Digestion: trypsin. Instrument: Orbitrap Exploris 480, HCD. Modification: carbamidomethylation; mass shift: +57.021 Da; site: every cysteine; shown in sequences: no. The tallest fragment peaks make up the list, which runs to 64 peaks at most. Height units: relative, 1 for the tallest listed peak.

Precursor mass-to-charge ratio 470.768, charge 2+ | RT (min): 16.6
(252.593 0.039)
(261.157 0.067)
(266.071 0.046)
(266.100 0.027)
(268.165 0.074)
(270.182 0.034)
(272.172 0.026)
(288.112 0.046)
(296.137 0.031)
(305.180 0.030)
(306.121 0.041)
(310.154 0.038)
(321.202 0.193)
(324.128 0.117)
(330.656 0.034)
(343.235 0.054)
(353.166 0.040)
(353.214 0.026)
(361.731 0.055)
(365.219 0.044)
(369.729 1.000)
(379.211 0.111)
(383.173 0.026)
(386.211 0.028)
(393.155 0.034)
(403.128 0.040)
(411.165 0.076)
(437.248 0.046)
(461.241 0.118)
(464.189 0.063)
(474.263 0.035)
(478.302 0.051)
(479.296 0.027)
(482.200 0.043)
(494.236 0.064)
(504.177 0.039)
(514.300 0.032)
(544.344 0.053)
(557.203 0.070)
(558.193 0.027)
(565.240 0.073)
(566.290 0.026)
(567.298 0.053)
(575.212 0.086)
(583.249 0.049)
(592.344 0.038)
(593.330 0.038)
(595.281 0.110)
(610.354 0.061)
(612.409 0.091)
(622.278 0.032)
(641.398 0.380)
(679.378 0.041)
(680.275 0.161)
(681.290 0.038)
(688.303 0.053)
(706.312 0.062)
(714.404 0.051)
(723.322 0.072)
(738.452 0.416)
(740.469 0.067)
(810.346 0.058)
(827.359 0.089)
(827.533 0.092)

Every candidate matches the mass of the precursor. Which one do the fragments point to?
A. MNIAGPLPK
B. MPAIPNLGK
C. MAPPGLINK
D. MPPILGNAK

Result: C, MAPPGLINK.

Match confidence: very strong
Peaks accounted for: 369.729 y7²⁺, 738.452 y7, 641.398 y6, 321.202 y6²⁺, 268.165 internal PGL, 261.157 y2, 567.298 b6, 544.344 y5, 478.302 internal PPGLI, 365.219 internal PPGL, 592.344 internal PPGLIN